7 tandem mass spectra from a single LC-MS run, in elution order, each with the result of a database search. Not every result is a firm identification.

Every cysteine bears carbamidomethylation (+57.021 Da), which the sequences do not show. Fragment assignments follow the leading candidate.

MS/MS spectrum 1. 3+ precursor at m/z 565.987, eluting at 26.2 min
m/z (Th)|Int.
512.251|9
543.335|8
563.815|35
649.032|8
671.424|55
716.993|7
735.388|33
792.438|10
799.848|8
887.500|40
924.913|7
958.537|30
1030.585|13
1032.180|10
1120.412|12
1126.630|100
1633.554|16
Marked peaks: nothing assigned
Suggested sequence: not identified

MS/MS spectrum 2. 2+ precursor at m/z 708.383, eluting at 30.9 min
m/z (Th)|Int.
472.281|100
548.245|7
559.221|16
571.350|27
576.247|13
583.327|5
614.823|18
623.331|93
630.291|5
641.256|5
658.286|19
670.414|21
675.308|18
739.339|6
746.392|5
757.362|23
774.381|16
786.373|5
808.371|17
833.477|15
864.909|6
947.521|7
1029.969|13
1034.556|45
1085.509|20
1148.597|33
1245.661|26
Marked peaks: {"y4": 472.281, "y5": 571.350, "y6": 670.414, "y7": 833.477, "y8": 947.521, "y9": 1034.556, "y10": 1148.597, "y11": 1245.661, "y11^2": 623.331, "y11-17^2": 614.823, "internal PNSNY": 576.247, "internal PNSNYV": 675.308}
Suggested sequence: AVPNSNYVVPIDK (confidence 99%)

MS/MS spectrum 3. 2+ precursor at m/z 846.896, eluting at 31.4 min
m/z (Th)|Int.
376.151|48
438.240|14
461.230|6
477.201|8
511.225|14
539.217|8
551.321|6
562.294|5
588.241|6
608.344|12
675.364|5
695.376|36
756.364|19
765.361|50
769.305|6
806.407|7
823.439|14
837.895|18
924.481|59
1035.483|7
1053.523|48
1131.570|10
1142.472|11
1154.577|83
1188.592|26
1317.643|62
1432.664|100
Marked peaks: {"y3": 438.240, "y4": 551.321, "y5": 608.344, "y6": 695.376, "y7": 823.439, "y8": 924.481, "y9": 1053.523, "y10": 1154.577, "y11": 1317.643, "y12": 1432.664, "y13^2": 765.361, "b3": 376.151, "b4": 539.217, "b6": 769.305, "b10": 1142.472, "y7-17": 806.407, "y13-18^2": 756.364, "a4": 511.225, "p-18^2": 837.895, "internal PDYT": 477.201}
Suggested sequence: YPDYTETQSGLQYK (confidence 99%)

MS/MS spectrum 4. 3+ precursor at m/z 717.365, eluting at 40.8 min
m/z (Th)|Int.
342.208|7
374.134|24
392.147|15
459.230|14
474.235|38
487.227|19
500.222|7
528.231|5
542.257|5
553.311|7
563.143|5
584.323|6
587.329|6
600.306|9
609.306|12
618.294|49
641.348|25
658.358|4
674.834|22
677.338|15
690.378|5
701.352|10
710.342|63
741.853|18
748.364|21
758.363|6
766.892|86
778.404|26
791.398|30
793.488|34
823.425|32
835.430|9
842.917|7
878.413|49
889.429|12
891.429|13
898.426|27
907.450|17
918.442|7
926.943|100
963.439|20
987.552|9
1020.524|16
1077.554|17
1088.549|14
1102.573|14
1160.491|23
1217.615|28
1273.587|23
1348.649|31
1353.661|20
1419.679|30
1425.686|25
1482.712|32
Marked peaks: {"y8": 987.552, "y9": 1102.573, "y10": 1217.615, "y10^2": 609.306, "y11": 1348.649, "y11^2": 674.834, "y12": 1419.679, "y12^2": 710.342, "y13^2": 766.892, "y14^2": 823.425, "b3": 392.147, "b3-18": 374.134, "b4-18": 487.227, "b5-18": 600.306, "b11-18": 1273.587, "b13-18^2": 758.363}
Suggested sequence: EFDLILAMDDQNKEDILK (confidence 90%)

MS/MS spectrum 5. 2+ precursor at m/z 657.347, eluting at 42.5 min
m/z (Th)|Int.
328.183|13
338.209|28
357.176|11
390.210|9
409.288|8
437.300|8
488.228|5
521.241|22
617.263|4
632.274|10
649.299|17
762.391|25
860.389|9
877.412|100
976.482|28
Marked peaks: {"y4": 521.241, "y5": 649.299, "y6": 762.391, "y7": 877.412, "y8": 976.482, "b3": 338.209, "y5-17": 632.274, "y7-17": 860.389, "internal DLQ": 357.176}
Suggested sequence: [Gln->pyro-Glu]-QILVDLQMENK (confidence 99%)

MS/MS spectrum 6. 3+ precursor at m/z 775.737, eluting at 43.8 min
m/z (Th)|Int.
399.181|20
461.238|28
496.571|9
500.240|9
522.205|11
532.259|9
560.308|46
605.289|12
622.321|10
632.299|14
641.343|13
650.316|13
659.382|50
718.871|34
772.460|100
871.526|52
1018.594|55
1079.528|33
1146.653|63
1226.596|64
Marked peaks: {"y4": 461.238, "y5": 560.308, "y6": 659.382, "y7": 772.460, "y8": 871.526, "y9": 1018.594, "y11": 1146.653, "b6": 650.316, "b6-18": 632.299, "a6": 622.321}
Suggested sequence: NLASYTPSVDMGAFVIVVNAEK (confidence 90%)

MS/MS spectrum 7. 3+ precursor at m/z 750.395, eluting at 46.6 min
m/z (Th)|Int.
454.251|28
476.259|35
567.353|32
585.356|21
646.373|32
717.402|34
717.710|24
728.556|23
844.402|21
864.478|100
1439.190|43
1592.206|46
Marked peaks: {"y4": 476.259, "y6": 646.373, "y7": 717.402, "y8": 864.478, "b8": 844.402}
Suggested sequence: TTEGLNLDQLNSVFAAVGFPR (confidence 90%)

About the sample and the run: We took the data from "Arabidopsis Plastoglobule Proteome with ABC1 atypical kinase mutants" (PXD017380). Organism of origin: Arabidopsis thaliana. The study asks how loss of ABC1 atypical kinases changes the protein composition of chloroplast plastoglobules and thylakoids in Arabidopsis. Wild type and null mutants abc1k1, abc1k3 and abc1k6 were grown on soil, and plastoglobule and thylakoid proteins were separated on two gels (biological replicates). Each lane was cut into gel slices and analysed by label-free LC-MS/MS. Experimental condition: strain: Col-0; time: 2.5 weeks growth; medium: soil, 16 hour photoperiod. Proteolysis: trypsin. The mass spectrometer used for acquisition was Q Exactive.